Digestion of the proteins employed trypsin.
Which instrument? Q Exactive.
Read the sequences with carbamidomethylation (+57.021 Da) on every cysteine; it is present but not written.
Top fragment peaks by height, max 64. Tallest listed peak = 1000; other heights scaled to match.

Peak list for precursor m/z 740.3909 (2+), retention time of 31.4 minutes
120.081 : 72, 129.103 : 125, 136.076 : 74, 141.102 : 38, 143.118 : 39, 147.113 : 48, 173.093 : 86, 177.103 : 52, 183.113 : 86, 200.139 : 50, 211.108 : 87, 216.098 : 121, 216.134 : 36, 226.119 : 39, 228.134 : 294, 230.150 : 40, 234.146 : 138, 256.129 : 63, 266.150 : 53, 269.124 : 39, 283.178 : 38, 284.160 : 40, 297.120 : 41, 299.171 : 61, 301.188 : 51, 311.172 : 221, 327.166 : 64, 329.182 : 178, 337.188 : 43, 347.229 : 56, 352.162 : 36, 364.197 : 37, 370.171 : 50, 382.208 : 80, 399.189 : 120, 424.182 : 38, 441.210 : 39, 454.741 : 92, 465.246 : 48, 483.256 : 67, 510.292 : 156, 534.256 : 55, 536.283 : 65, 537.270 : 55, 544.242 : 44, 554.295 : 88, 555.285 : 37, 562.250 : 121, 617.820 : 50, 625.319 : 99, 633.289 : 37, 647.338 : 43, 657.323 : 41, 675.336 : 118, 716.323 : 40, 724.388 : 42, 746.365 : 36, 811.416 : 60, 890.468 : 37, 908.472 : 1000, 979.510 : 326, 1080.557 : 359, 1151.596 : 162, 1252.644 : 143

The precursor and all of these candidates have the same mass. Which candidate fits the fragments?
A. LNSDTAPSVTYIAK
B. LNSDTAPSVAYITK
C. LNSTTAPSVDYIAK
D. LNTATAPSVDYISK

Choice D (LNTATAPSVDYISK). Totals of matched b and y ions: 3 for A, 3 for B, 3 for C and 15 for D.

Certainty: 99%
Explained peaks: 147.113: y(1); 234.146: y(2); 347.229: y(3); 510.292: y(4); 625.319: y(5); 724.388: y(6); 811.416: y(7); 908.472: y(8); 454.741: y(8) 2+; 979.510: y(9); 1080.557: y(10); 1151.596: y(11); 1252.644: y(12); 228.134: b(2); 329.182: b(3); 129.103: y(1)-H2O; 216.134: y(2)-H2O; 890.468: y(8)-H2O; 617.820: y(12)-H2O 2+; 675.336: y(13)-NH3 2+; 211.108: b(2)-NH3; 311.172: b(3)-H2O; 382.208: b(4)-H2O; 483.256: b(5)-H2O; 554.295: b(6)-H2O; 200.139: a(2); 301.188: a(3); 173.093: int(TA); 216.098: int(NT); 256.129: int(APS); 266.150: int(PSV-H2O); 284.160: int(PSV); 399.189: int(PSVD); 562.250: int(PSVDY); 136.076: immonium Y